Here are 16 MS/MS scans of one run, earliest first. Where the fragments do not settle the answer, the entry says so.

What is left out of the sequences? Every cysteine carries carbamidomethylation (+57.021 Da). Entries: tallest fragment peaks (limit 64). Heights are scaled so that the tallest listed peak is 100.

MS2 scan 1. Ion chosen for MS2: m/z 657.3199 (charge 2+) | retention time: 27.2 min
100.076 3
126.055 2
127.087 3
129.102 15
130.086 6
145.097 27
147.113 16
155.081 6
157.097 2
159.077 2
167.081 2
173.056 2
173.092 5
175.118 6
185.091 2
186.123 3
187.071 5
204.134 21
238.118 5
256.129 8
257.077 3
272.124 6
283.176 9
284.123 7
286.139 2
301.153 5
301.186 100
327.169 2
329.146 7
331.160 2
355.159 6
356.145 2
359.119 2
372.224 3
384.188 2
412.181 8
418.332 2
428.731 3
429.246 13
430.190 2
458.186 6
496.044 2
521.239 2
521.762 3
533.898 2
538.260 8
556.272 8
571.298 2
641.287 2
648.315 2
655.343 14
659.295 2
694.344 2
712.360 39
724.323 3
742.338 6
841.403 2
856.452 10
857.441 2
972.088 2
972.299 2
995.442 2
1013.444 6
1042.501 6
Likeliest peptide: no confident match

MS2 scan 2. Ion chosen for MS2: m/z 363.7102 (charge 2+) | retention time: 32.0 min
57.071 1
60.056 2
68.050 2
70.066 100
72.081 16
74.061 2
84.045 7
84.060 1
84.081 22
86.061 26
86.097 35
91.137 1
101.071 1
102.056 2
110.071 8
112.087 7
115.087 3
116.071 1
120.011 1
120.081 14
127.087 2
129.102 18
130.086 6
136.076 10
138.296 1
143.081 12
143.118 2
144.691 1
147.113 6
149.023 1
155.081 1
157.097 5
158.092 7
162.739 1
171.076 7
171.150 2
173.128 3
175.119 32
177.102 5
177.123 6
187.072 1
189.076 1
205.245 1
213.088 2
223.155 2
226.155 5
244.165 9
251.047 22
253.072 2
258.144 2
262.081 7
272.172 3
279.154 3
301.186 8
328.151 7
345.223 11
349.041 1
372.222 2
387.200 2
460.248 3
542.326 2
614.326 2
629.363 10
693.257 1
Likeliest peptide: PSGLAGPK, 90%
Molecular formula: C32H55N9O10
Annotation: 70.066 = imm. P | 84.081 = imm. K-NH3 | 86.097 = imm. L/I | 129.102 = y1-H2O | 130.086 = y1-NH3 | 147.113 = y1 | 157.097 = a2 | 226.155 = y2-H2O | 244.165 = y2 | 258.144 = internal SGL | 301.186 = y3 | 372.222 = y4 | 542.326 = y6 | 629.363 = y7

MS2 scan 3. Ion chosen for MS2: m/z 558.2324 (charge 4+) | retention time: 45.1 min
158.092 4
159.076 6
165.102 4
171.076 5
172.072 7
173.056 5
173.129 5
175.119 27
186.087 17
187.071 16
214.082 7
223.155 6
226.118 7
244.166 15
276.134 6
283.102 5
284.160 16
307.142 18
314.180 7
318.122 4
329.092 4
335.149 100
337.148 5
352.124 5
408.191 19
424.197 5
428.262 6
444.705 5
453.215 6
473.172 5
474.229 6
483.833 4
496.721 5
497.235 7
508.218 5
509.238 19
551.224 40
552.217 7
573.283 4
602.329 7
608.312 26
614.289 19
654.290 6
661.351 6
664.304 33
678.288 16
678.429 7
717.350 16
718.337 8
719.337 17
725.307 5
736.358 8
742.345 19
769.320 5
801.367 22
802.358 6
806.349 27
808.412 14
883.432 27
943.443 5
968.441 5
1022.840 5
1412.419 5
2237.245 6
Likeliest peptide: N[Deamidated]GQGNCYKSNSSMHITDCR, 65%; else NGQGN[Deamidated]CYKSNSSMHITDCR, 15%
Annotation (first sequence): 158.092 = y1-NH3 | 173.056 = b2 | 175.119 = y1 | 283.102 = b3-H2O | 318.122 = y2-NH3 | 335.149 = y2 | 551.224 = y4 | 664.304 = y5 | 801.367 = y6

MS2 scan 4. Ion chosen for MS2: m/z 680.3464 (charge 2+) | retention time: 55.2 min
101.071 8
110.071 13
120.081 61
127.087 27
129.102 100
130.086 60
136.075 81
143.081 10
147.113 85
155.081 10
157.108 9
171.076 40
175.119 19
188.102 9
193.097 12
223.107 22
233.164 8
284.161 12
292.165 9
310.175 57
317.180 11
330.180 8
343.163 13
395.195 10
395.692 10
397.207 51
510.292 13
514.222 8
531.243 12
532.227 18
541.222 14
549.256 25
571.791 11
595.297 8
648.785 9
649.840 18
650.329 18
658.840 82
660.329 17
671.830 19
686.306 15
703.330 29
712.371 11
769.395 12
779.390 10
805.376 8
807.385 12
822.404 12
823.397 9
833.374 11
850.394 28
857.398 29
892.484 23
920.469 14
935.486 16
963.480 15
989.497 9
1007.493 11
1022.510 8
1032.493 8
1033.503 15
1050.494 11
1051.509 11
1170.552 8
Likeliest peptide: RGCGTK[Carbamyl]FLSYK, 90%
Molecular formula: C59H94N18O17S
Annotation: 120.081 = imm. F | 129.102 = y1-H2O | 130.086 = y1-NH3 | 136.075 = imm. Y | 147.113 = y1 | 292.165 = y2-H2O | 310.175 = y2 | 343.163 = b6-H2O^2+ | 397.207 = y3 | 510.292 = y4 | 514.222 = b5-H2O | 532.227 = b5 | 671.830 = p-NH3^2+ | 686.306 = b6-NH3 | 703.330 = b6 | 822.404 = a7 | 833.374 = b7-NH3 | 850.394 = b7 | 935.486 = a8 | 963.480 = b8 | 1032.493 = b9-H2O

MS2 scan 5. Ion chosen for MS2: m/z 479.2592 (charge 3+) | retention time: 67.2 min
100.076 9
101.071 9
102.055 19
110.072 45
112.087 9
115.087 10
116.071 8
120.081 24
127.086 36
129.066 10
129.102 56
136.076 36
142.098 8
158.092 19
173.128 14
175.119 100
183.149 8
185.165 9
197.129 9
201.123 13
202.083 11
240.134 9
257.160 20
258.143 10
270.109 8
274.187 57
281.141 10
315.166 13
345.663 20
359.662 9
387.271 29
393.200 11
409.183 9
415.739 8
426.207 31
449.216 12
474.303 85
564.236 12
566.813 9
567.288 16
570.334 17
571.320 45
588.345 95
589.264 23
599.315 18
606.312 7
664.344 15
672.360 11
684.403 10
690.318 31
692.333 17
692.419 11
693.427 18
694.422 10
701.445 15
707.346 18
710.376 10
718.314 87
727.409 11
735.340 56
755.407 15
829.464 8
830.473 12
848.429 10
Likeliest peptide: K[Carbamyl]DRYEINSLVR, 85%; else [Carbamyl]-KDRYEINSLVR, 5%
The fragments leave the site open.
Molecular formula: C61H102N20O20
Annotation (first sequence): 102.055 = imm. E | 112.087 = imm. R-NH3 | 136.076 = imm. Y | 158.092 = y1-NH3 | 173.128 = internal SL-CO | 175.119 = y1 | 201.123 = internal SL | 202.083 = internal NS | 257.160 = y2-NH3 | 270.109 = b2-NH3 | 274.187 = y2 | 315.166 = internal INS | 359.662 = b5-NH3^2+ | 387.271 = y3 | 415.739 = y7^2+ | 426.207 = b3-NH3 | 449.216 = internal RYE | 474.303 = y4 | 564.236 = internal DRYE | 566.813 = y9-NH3^2+ | 570.334 = y5-H2O | 571.320 = y5-NH3 | 588.345 = y5 | 684.403 = y6-NH3 | 707.346 = a5 | 718.314 = b5-NH3 | 735.340 = b5 | 830.473 = y7 | 848.429 = b6

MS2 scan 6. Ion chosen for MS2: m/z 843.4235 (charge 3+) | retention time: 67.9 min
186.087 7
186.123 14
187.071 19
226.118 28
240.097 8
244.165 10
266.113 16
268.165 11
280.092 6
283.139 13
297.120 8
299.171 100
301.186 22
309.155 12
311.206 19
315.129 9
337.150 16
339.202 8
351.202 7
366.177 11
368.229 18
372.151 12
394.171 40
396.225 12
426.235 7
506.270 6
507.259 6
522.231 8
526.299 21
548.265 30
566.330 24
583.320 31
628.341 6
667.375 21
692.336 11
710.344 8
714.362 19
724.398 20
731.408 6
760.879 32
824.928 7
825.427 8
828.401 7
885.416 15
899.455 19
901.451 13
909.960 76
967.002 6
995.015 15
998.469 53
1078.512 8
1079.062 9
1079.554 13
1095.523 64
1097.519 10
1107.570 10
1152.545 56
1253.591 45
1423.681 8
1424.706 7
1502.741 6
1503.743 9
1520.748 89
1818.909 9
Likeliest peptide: GEQGPAGLP[Oxidation]GKPGLTGPP[Oxidation]GNMGPQGPK, 75%
Annotation: 186.087 = internal QG | 186.123 = internal GK | 187.071 = b2 | 226.118 = internal PQ | 244.165 = y2 | 268.165 = internal PGL | 283.139 = internal QGP | 297.120 = b3-H2O | 299.171 = internal P[Oxidation]GK | 301.186 = y3 | 315.129 = b3 | 339.202 = internal PAGL | 372.151 = b4 | 396.225 = internal P[Oxidation]GKP | 426.235 = internal PGLTG | 522.231 = b6-H2O | 526.299 = y5 | 548.265 = y11^2+ | 566.330 = internal P[Oxidation]GKPGL | 583.320 = y6 | 692.336 = b8-H2O | 710.344 = b8 | 714.362 = y7 | 760.879 = y16^2+ | 824.928 = y17^2+ | 825.427 = y17^2+ 13C | 828.401 = y8 | 885.416 = y9 | 901.451 = y19-NH3^2+ | 909.960 = y19^2+ | 995.015 = y21^2+ | 998.469 = y10 | 1079.062 = y23^2+ | 1079.554 = y23^2+ 13C | 1095.523 = y11 | 1107.570 = y24^2+ | 1152.545 = y12 | 1253.591 = y13 | 1502.741 = y16-H2O | 1503.743 = y16-H2O 13C | 1520.748 = y16 | 1818.909 = y19

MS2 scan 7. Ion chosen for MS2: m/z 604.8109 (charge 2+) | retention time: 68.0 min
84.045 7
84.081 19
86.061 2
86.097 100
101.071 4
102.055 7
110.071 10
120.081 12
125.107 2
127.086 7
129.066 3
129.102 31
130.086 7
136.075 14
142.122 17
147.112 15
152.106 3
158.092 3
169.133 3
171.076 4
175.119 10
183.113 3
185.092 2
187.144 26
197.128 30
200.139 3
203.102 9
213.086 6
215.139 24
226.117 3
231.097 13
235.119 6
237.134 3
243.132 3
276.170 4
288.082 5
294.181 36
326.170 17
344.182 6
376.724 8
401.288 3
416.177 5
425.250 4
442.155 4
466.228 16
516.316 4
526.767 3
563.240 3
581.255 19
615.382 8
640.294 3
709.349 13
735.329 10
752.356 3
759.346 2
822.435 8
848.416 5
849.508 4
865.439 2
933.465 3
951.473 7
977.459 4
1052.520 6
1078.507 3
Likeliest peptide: ITEIK[Carbamyl]DGDFK, 90%
Molecular formula: C53H85N13O19
Annotation: 84.045 = imm. E-H2O | 84.081 = imm. K-NH3 | 86.097 = imm. L/I | 102.055 = imm. E | 120.081 = imm. F | 129.102 = y1-H2O | 130.086 = y1-NH3 | 147.112 = y1 | 187.144 = a2 | 197.128 = b2-H2O | 203.102 = internal TE-CO | 213.086 = internal TE-H2O | 215.139 = b2 | 231.097 = internal TE | 243.132 = internal EI | 276.170 = y2-H2O | 288.082 = internal DGD | 294.181 = y2 | 326.170 = b3-H2O | 344.182 = b3 | 466.228 = y4 | 563.240 = y5-H2O | 581.255 = y5 | 735.329 = y6-NH3 | 752.356 = y6 | 848.416 = y7-NH3 | 865.439 = y7 | 977.459 = y8-NH3 | 1078.507 = y9-NH3

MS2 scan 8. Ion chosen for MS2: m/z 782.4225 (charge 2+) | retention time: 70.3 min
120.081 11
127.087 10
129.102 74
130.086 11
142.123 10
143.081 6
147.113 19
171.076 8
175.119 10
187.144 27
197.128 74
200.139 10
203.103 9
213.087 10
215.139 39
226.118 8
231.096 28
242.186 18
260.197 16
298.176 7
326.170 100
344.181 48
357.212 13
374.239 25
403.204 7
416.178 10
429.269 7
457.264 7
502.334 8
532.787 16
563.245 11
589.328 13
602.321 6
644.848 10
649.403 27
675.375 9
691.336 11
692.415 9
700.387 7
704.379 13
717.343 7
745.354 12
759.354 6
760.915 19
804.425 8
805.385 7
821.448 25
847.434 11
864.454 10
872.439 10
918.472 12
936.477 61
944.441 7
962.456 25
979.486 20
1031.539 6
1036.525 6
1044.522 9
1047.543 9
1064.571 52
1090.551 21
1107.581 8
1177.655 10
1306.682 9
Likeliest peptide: ITEIK[Carbamyl]DGDFKNLK, 80%
Annotation: 120.081 = imm. F | 129.102 = y1-H2O | 130.086 = y1-NH3 | 147.113 = y1 | 187.144 = a2 | 197.128 = b2-H2O | 203.103 = internal TE-CO | 213.087 = internal TE-H2O | 215.139 = b2 | 231.096 = internal TE | 242.186 = y2-H2O | 260.197 = y2 | 326.170 = b3-H2O | 344.181 = b3 | 357.212 = y3-NH3 | 374.239 = y3 | 429.269 = a4 | 457.264 = b4 | 502.334 = y4 | 602.321 = y10-NH3^2+ | 649.403 = y5 | 804.425 = y7-NH3 | 821.448 = y7 | 918.472 = y8-H2O | 936.477 = y8 | 1090.551 = y9-NH3 | 1107.581 = y9

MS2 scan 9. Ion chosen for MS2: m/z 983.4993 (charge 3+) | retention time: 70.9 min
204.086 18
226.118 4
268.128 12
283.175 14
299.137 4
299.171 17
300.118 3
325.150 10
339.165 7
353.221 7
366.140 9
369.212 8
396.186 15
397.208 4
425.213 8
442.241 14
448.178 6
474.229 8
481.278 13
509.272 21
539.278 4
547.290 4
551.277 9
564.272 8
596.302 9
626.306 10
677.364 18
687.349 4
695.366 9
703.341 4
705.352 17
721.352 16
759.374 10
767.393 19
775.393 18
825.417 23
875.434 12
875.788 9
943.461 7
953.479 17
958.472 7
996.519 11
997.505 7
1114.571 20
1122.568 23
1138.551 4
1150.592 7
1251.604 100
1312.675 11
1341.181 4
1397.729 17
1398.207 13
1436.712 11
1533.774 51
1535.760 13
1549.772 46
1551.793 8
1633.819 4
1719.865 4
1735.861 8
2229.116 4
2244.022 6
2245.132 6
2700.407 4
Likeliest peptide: GPP[Oxidation]GPP[Oxidation]GIP[Oxidation]GPAGISVP[Oxidation]GKP[Oxidation]GQQGPTGAP[Oxidation]GPR, 30%
Annotation: 226.118 = internal GPA | 268.128 = b3 | 299.137 = internal P[Oxidation]GQ | 299.171 = internal P[Oxidation]GK | 325.150 = b4 | 339.165 = internal P[Oxidation]GPA | 396.186 = internal P[Oxidation]GPAG | 397.208 = internal P[Oxidation]GIP[Oxidation] | 425.213 = y4-NH3 | 442.241 = y4 | 509.272 = internal P[Oxidation]GPAGI | 626.306 = y13^2+ | 677.364 = a8 | 687.349 = b8-H2O | 705.352 = b8 | 775.393 = y16^2+ | 825.417 = y9 | 875.434 = b10 | 953.479 = y10 | 1122.568 = y24^2+ | 1138.551 = y12 | 1251.604 = y13 | 1312.675 = y28^2+ | 1341.181 = y29^2+ | 1397.729 = y30^2+ | 1436.712 = y15 | 1549.772 = y16 | 1551.793 = b18-H2O | 1735.861 = y18

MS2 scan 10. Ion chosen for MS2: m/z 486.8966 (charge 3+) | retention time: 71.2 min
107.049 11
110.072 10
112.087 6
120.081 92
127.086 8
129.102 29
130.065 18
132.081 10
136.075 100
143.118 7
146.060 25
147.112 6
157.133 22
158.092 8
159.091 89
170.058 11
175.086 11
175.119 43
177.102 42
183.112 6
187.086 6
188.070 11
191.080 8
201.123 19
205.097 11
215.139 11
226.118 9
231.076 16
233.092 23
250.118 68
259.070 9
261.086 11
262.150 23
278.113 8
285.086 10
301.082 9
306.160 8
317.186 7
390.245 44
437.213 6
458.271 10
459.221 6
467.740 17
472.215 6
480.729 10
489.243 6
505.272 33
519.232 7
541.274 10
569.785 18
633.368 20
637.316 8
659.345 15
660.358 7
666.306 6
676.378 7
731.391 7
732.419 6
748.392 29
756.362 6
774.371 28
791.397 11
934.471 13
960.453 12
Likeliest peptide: unidentified

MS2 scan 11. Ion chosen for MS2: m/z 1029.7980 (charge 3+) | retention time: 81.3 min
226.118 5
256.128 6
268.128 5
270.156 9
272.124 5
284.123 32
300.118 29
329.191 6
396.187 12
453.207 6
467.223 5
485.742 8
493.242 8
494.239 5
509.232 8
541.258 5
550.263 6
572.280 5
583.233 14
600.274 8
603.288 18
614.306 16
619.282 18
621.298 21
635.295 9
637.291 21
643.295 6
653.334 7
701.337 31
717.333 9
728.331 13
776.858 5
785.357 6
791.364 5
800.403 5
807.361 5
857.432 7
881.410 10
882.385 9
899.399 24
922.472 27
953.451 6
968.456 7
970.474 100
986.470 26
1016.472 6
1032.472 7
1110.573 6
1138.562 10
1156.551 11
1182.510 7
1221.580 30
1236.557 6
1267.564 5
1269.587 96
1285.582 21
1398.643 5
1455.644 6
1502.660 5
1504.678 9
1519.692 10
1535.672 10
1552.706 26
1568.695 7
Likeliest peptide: GPP[Oxidation]GPAGAP[Oxidation]GP[Oxidation]QGFQGNPGEP[Oxidation]GEP[Oxidation]GVSGPMGPR, 60%; else GP[Oxidation]P[Oxidation]GPAGAP[Oxidation]GPQGFQGNPGEP[Oxidation]GEP[Oxidation]GVSGPMGPR, 5%
The fragments leave the site open.
Annotation (first sequence): 226.118 = internal GPA | 268.128 = b3 | 284.123 = internal P[Oxidation]GP[Oxidation] | 300.118 = internal GEP[Oxidation] | 329.191 = y3 | 396.187 = internal P[Oxidation]GPAG | 467.223 = internal P[Oxidation]GPAGA | 485.742 = y10^2+ | 493.242 = b6 | 541.258 = y11-H2O^2+ | 550.263 = b7 | 583.233 = internal PGEP[Oxidation]GE | 603.288 = b8-H2O | 614.306 = y6 | 621.298 = b8 | 635.295 = y13^2+ | 701.337 = y7 | 728.331 = y15^2+ | 776.858 = y16^2+ | 791.364 = b10 | 800.403 = y8 | 857.432 = y9 | 953.451 = y10-NH3 | 970.474 = y10 | 1032.472 = b12 | 1156.551 = y12 | 1236.557 = b14 | 1269.587 = y13 | 1398.643 = y14 | 1455.644 = y15 | 1535.672 = b17 | 1552.706 = y16

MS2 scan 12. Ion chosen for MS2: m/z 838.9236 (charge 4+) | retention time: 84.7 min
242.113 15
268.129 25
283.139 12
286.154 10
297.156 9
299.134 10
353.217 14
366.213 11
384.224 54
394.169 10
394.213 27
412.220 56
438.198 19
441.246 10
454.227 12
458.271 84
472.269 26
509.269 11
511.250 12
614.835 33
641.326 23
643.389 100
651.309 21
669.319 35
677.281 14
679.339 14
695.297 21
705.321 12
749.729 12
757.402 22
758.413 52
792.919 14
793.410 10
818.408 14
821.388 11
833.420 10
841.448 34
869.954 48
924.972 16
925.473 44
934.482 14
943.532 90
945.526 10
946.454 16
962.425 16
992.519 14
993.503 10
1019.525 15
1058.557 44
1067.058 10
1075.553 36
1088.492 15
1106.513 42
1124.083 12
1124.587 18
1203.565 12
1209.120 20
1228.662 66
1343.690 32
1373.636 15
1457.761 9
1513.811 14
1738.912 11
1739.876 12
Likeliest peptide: GPSGLP[Oxidation]GSP[Oxidation]GPP[Oxidation]GPP[Oxidation]GIQGPAGLDGLDGKDGKP[Oxidation]GLR, 65%
Annotation: 242.113 = b3 | 268.129 = internal P[Oxidation]GP | 283.139 = internal QGP | 299.134 = b4 | 384.224 = a5 | 412.220 = b5 | 438.198 = internal P[Oxidation]GPP[Oxidation]G | 441.246 = y4-NH3 | 454.227 = internal PAGLD | 458.271 = y4 | 472.269 = y9^2+ | 509.269 = internal PP[Oxidation]GIQ | 511.250 = internal PAGLDG | 614.835 = y12^2+ | 641.326 = a8 | 643.389 = y6 | 651.309 = b8-H2O | 669.319 = b8 | 749.729 = y23^3+ | 757.402 = y15^2+ | 758.413 = y7 | 792.919 = y16^2+ | 841.448 = y17^2+ | 869.954 = y18^2+ | 924.972 = y19-H2O^2+ | 925.473 = y19-NH3^2+ | 943.532 = y9 | 1058.557 = y10 | 1067.058 = y22-NH3^2+ | 1075.553 = y22^2+ | 1088.492 = b13-H2O | 1106.513 = b13 | 1124.083 = y23^2+ | 1124.587 = y23^2+ 13C | 1203.565 = b14 | 1209.120 = y25^2+ | 1228.662 = y12 | 1343.690 = y13 | 1373.636 = b16 | 1738.912 = y18

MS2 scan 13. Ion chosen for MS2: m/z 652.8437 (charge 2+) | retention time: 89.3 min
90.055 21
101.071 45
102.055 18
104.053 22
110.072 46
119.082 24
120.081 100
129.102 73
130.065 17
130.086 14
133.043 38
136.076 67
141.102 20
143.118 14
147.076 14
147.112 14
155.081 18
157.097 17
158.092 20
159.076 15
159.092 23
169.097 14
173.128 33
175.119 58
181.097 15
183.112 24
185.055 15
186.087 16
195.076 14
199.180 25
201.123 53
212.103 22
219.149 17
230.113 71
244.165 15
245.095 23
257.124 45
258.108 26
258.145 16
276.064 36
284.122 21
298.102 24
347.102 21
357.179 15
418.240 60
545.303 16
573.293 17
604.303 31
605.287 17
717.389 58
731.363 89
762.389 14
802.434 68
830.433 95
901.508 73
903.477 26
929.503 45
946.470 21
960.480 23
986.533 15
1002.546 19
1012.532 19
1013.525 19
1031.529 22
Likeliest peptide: RMWVTGVVTQGA, 99%
Molecular formula: C57H93N17O16S
Annotation: 90.055 = y1 | 101.071 = imm. Q | 104.053 = imm. M | 147.076 = y2 | 159.092 = imm. W | 257.124 = y3-H2O | 258.108 = y3-NH3 | 258.145 = internal VTG | 357.179 = b6-H2O^2+ | 545.303 = a4 | 573.293 = b4 | 731.363 = b6 | 802.434 = a7 | 830.433 = b7 | 901.508 = a8 | 929.503 = b8 | 1012.532 = b9-H2O | 1013.525 = b9-NH3

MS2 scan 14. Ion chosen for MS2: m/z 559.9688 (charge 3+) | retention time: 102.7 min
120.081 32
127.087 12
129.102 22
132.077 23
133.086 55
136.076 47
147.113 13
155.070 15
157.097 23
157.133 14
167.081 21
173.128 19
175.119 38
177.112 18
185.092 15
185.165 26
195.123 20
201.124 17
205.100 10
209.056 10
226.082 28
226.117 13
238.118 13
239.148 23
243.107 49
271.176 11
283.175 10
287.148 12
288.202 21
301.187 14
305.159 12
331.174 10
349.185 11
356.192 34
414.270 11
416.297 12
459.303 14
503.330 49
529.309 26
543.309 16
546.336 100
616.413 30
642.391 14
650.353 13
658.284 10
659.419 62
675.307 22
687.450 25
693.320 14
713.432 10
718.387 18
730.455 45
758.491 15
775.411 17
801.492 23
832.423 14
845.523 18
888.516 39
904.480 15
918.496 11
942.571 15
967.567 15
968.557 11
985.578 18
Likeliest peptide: NQLSSYPSAALSK[Carbamyl]LR, 90%
Molecular formula: C72H120N22O24
Annotation: 136.076 = imm. Y | 157.097 = internal PS-CO | 167.081 = internal PS-H2O | 173.128 = internal LS-CO | 175.119 = y1 | 185.092 = internal PS | 201.124 = internal LS | 226.082 = b2-NH3 | 243.107 = b2 | 271.176 = y2-NH3 | 288.202 = y2 | 356.192 = b3 | 459.303 = y3 | 529.309 = y4-NH3 | 546.336 = y4 | 642.391 = y5-NH3 | 659.419 = y5 | 675.307 = b6-H2O | 693.320 = b6 | 713.432 = y6-NH3 | 730.455 = y6 | 801.492 = y7 | 967.567 = y9-H2O | 968.557 = y9-NH3 | 985.578 = y9

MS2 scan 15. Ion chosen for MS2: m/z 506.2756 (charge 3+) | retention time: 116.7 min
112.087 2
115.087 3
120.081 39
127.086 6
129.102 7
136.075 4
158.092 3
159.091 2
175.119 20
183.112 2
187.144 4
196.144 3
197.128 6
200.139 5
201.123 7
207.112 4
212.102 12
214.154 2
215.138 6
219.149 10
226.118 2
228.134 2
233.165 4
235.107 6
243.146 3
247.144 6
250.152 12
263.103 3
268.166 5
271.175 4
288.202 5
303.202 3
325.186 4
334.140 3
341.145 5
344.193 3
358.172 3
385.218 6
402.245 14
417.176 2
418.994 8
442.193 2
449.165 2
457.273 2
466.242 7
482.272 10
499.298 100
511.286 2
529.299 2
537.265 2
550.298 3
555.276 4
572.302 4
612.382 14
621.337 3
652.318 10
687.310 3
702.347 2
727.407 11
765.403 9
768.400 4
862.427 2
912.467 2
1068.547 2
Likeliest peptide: LTAK[Carbamyl]DFADIPNLR, 90%
Molecular formula: C67H109N19O21
Annotation: 112.087 = imm. R-NH3 | 120.081 = imm. F | 158.092 = y1-NH3 | 175.119 = y1 | 187.144 = a2 | 197.128 = b2-H2O | 200.139 = internal NL-CO | 212.102 = internal PN | 215.138 = b2 | 228.134 = internal NL | 235.107 = internal DF-CO | 243.146 = internal AK[Carbamyl] | 250.152 = y4^2+ | 263.103 = internal DF | 268.166 = b3-H2O | 271.175 = y2-NH3 | 288.202 = y2 | 325.186 = internal IPN | 334.140 = internal DFA | 344.193 = internal TAK[Carbamyl] | 358.172 = internal AK[Carbamyl]D | 385.218 = y3-NH3 | 402.245 = y3 | 449.165 = internal DFAD | 457.273 = b4 | 482.272 = y4-NH3 | 499.298 = y4 | 555.276 = b5-NH3 | 572.302 = b5 | 612.382 = y5 | 702.347 = b6-NH3 | 727.407 = y6

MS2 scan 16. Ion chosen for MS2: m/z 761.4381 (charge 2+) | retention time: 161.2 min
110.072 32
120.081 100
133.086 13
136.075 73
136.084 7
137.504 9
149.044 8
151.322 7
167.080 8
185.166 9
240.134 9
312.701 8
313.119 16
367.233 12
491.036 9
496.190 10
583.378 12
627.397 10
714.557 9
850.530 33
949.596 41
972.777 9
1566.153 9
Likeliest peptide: VLEKLPGLVFLYM, 75%
Annotation: 120.081 = imm. F | 136.075 = imm. Y | 185.166 = a2 | 313.119 = y2 | 367.233 = internal PGLV | 583.378 = b5 | 850.530 = b8 | 949.596 = b9

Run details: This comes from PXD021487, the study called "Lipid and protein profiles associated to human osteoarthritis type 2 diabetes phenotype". Organism(s): Homo sapiens. Human articular cartilage from osteoarthritis patients with or without type 2 diabetes was profiled to find protein (and lipid) differences linked to the metabolic osteoarthritis/diabetes phenotype. The proteomic part uses label-free shotgun LC-MS/MS of cartilage digests. Cartilage proteins digested with trypsin; peptides trapped and separated on a PepMap C18 nano column (180 min acetonitrile gradient), Q Exactive positive mode DDA top-10; label-free quantification in Proteome Discoverer 2.2. Experimental condition: material: cartilage tissue; clinical group: osteoarthritis; extract: tryptic peptide digest. Digestion of the proteins employed trypsin. Fragmentation: HCD; instrument: Q Exactive.